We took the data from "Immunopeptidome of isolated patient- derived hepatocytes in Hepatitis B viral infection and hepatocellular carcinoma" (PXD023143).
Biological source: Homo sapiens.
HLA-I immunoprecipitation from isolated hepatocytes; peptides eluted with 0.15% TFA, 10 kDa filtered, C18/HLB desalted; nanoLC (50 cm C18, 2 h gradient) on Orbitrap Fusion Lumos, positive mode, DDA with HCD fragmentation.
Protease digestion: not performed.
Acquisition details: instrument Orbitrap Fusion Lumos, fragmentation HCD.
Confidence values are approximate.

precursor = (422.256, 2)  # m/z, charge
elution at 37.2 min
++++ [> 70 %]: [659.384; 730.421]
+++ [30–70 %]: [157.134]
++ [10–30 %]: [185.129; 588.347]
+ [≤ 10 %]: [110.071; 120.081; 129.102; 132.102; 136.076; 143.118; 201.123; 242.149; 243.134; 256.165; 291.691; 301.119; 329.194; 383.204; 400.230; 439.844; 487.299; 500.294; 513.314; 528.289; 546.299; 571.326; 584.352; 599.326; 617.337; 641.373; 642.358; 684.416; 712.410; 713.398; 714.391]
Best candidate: IAATRAQL [0.99]
PTMs: none
Chemical formula: C36H66N12O11
Calculated monoisotopic mass: 842.4974 Da
Share of listed intensity explained: 90%
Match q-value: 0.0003
Precursor neutral mass: 842.497 Da
Identified fragments: 659.384 (y6), 730.421 (y7), 157.134 (a2), 185.129 (b2), 588.347 (y5), 712.410 (b7), 713.398 (y7-NH3), 642.358 (y6-NH3), 641.373 (y6-H2O), 400.230 (internal-AATR), 487.299 (y4), 571.326 (y5-NH3), 329.194 (internal-ATR), 132.102 (y1), 684.416 (a7), 256.165 (b3), 242.149 (y2-H2O), 584.352 (b6), 243.134 (y2-NH3), 513.314 (b5)